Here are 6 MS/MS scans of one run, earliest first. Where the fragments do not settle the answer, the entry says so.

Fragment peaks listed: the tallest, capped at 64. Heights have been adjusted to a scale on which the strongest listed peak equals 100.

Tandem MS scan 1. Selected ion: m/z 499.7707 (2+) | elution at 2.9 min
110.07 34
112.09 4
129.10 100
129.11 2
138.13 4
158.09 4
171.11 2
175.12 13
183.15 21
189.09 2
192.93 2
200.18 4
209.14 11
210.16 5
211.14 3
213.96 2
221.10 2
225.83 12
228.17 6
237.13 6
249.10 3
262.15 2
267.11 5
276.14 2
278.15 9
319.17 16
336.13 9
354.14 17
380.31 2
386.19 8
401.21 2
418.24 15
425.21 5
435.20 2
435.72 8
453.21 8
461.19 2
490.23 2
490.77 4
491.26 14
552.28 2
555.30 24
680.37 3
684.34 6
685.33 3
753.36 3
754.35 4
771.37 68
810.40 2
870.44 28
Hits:
1. KVSEHVGSR - confident
Ions assigned:
- immonium H, 110.07
- immonium R-17, 112.09
- immonium R, 129.11
- y1-17, 158.09
- y1, 175.12
- a2, 200.18
- int(HV-28), 209.14
- b2-18, 210.16
- b2-17, 211.14
- b2, 228.17
- int(HV), 237.13
- int(EH-18), 249.10
- y2, 262.15
- int(EH), 267.11
- y5(2+), 278.15
- y3, 319.17
- int(SEH-18), 336.13
- int(SEH), 354.14
- y7(2+), 386.19
- y4-17, 401.21
- y4, 418.24
- y8(2+), 435.72
- int(VSEH), 453.21
- parent-18(2+), 490.77
- parent-17(2+), 491.26
- y5, 555.30
- b6, 680.37
- y6, 684.34
- y7-18, 753.36
- y7, 771.37
- y8, 870.44

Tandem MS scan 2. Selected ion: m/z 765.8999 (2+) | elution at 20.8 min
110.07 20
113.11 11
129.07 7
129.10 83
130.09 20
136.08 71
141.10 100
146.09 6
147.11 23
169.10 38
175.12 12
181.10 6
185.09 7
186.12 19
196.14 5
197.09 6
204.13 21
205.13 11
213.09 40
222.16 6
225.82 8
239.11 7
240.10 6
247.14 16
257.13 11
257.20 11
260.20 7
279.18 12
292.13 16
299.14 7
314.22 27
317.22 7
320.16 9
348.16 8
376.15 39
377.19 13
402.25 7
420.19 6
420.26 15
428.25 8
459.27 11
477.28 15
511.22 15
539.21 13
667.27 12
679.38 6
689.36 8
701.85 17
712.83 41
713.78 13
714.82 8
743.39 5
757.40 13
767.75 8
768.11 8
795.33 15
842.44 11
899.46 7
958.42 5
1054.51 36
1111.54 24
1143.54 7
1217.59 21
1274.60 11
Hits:
1. KK[+57.0215]YPDYYQQIK - tentative
2. K[+57.0215]KYPDYYQQIK - doubtful
Ions assigned (best match):
- y1-18, 129.10
- y1-17, 130.09
- immonium Y, 136.08
- y1, 147.11
- y2, 260.20
- b2, 314.22
- int(YPD), 376.15
- int(YQQ), 420.19
- b3-18, 459.27
- b3, 477.28
- int(YPDY), 539.21
- int(PDYYQ), 667.27
- y5, 679.38
- b5, 689.36
- y10(2+), 701.85
- parent-17(2+), 757.40
- int(PDYYQQ), 795.33
- y6, 842.44
- y8, 1054.51
- b8, 1143.54
- y9, 1217.59

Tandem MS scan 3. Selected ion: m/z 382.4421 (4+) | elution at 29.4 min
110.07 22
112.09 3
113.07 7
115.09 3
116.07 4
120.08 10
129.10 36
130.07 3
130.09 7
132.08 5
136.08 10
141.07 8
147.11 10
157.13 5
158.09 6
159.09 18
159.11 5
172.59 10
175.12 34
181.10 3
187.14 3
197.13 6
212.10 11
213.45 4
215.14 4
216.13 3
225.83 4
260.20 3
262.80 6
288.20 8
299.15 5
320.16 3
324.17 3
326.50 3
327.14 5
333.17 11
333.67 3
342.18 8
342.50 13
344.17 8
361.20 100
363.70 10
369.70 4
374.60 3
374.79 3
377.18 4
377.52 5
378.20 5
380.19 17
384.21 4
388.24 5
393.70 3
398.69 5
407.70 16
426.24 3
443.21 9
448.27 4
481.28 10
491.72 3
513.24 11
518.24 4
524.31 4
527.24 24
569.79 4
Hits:
1. SKGAHTTMAD[-18.0106]ALWR - leaning
2. SKGAHT[-18.0106]TMADALWR - doubtful
3. SKGAHTT[-18.0106]MADALWR - doubtful
Ions assigned (best match):
- immonium H, 110.07
- immonium R-17, 112.09
- y1-17, 158.09
- immonium W, 159.09
- y2-17(2+), 172.59
- y1, 175.12
- y2(2+), 181.10
- b2, 216.13
- b7-18(2+), 333.17
- b7(2+), 342.18
- y2-17, 344.17
- y2, 361.20
- b8-18(2+), 398.69
- b8(2+), 407.70
- b9(2+), 443.21
- b10(2+), 491.72
- b11-18(2+), 518.24
- b11(2+), 527.24

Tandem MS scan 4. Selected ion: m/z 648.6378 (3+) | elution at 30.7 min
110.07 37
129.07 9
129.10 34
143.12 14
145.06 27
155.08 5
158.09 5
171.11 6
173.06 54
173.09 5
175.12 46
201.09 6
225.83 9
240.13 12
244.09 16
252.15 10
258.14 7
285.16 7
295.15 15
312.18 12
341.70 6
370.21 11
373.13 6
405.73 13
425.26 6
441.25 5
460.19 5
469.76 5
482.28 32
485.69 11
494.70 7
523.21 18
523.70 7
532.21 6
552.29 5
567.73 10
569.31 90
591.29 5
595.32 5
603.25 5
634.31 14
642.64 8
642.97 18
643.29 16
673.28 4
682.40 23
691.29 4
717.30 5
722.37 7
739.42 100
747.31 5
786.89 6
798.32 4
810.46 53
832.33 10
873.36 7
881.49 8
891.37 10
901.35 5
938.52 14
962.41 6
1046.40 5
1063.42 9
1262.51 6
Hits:
1. [+43.0058]-EAEKSEDSSGAAGLSGLHR - fairly confident
Ions assigned:
- immonium H, 110.07
- int(GA), 129.07
- int(GL-28), 143.12
- a1, 145.06
- y1-17, 158.09
- int(GL), 171.11
- b1, 173.06
- int(AE-28), 173.09
- y1, 175.12
- int(AE), 201.09
- int(EK-18), 240.13
- b2, 244.09
- int(EK), 258.14
- y5(2+), 285.16
- y2-17, 295.15
- y2, 312.18
- y6(2+), 341.70
- y7(2+), 370.21
- b3, 373.13
- y8(2+), 405.73
- y3, 425.26
- y9(2+), 441.25
- y10(2+), 469.76
- y4, 482.28
- b9-18(2+), 494.70
- b10-18(2+), 523.21
- b10-17(2+), 523.70
- b10(2+), 532.21
- y5-17, 552.29
- b11(2+), 567.73
- y5, 569.31
- y18(3+), 591.29
- b12(2+), 603.25
- parent-17(3+), 642.97
- y6, 682.40
- b6, 717.30
- y7, 739.42
- y8, 810.46
- b7, 832.33
- y9, 881.49
- b8-18, 901.35
- y10, 938.52
- b10, 1063.42
- b13, 1262.51

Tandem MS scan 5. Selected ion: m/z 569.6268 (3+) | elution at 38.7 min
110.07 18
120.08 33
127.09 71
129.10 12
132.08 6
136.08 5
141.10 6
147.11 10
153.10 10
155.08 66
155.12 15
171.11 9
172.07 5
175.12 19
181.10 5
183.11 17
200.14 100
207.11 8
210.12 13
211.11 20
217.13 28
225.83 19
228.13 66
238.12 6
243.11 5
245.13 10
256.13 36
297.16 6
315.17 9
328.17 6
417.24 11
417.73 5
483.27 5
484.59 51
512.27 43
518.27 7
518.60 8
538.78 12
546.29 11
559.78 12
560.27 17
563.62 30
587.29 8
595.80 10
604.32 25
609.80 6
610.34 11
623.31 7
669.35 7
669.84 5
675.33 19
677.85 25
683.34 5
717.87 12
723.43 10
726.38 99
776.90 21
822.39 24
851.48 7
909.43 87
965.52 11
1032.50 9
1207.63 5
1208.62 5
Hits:
1. GPTPFNQNQLH[+57.0215]QLR - leaning
Ions assigned:
- immonium H, 110.07
- immonium F, 120.08
- a2, 127.09
- b2, 155.08
- y1, 175.12
- int(PF-28), 217.13
- a3, 228.13
- b3-18, 238.12
- int(NQ), 243.11
- int(PF), 245.13
- b3, 256.13
- y6-17(2+), 417.73
- y7(2+), 483.27
- y11(3+), 484.59
- y12(3+), 518.27
- y12(3+)+i, 518.60
- y8-17(2+), 538.78
- parent-18(3+), 563.62
- y9-17(2+), 595.80
- y9(2+), 604.32
- y4, 610.34
- y10-17(2+), 669.35
- y10(2+), 677.85
- y11-17(2+), 717.87
- y5, 723.43
- y11(2+), 726.38
- y12(2+), 776.90
- y6, 851.48
- y9, 1207.63
- y9+i, 1208.62

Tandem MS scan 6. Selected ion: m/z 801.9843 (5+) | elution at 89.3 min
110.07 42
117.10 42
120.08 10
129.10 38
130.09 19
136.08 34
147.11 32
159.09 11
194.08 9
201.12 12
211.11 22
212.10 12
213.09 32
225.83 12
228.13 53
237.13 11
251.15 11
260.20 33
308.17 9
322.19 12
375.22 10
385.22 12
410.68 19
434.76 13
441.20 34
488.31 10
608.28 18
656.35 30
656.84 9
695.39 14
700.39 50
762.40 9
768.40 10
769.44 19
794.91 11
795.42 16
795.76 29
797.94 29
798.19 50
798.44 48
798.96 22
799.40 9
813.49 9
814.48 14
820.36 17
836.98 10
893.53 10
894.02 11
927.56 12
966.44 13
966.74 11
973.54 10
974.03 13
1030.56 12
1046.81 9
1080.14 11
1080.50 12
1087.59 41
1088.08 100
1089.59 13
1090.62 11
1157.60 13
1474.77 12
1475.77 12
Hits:
1. HVAPPPGIVEIDSEKFAC[+57.0215]QWLNAHFEVNPDC[+57.0215]SVSR - tentative
Ions assigned:
- immonium H, 110.07
- immonium F, 120.08
- immonium W, 159.09
- b2, 237.13
- b3, 308.17
- b8(2+), 385.22
- y7(2+), 410.68
- b9(2+), 434.76
- y5, 608.28
- b7, 656.35
- b8, 769.44
- y7, 820.36
- y26(3+), 1046.81

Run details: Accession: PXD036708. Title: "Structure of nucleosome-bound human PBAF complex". Sample source (organism): Homo sapiens. Structural study of the recombinant 13-subunit human PBAF chromatin remodeling complex bound to an in vitro acetylated nucleosome in the ADP-BeF3 state. Cross-linking mass spectrometry of the PBAF-nucleosome complex supported cryo-EM model building; the three runs are repeat injections of one cross-linked sample. Enzymatic digestion was performed using trypsin. Instrument: Q Exactive (fragmentation by HCD).